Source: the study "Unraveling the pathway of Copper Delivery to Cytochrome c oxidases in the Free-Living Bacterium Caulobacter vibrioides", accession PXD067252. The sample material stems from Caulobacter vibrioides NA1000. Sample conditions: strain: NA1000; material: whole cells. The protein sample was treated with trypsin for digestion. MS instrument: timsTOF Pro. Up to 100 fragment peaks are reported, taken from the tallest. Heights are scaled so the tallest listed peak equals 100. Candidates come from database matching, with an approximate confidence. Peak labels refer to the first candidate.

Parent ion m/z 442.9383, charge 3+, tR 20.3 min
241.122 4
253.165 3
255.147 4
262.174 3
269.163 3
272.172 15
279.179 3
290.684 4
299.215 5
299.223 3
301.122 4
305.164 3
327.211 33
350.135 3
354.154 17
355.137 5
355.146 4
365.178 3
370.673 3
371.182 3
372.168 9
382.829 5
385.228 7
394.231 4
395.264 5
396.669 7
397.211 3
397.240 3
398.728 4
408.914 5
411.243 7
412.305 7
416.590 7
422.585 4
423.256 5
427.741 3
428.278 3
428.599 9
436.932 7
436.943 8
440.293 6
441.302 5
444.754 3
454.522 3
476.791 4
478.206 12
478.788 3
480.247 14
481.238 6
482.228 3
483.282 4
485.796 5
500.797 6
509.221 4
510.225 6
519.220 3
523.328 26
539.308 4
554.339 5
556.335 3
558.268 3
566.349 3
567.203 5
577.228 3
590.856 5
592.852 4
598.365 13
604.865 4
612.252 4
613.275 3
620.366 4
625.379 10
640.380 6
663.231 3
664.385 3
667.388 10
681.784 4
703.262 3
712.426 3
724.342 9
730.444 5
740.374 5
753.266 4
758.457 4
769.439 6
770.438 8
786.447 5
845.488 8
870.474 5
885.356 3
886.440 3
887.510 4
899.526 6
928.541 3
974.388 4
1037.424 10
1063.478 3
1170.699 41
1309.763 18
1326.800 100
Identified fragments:
272.172,y2
428.278,y3
887.510,y8
500.797,y9++
1170.699,y11
327.211,b3
440.293,b4
598.365,b6
786.447,b8
899.526,b9
255.147,y2-NH3
411.243,y3-NH3
625.379,y5-NH3
769.439,y7-NH3
870.474,y8-NH3
523.328,b5-H2O
262.174,b5-H2O++
290.684,b6-H2O++
667.388,b7-H2O
299.215,a3
412.305,a4
436.932,precursor-H2O+++
1326.800,precursor
Call: RAVITGSTLRPR (prob. 0.99)
PTMs: none
Chemical formula: C56H103N21O16
Monoisotopic mass: 1325.7892 Da
Mass error: +2.9 ppm
Intensity explained: 46%
Bond coverage: 7 of 11
Protein's organism: Caulobacter vibrioides
Measured neutral mass: 1325.793 Da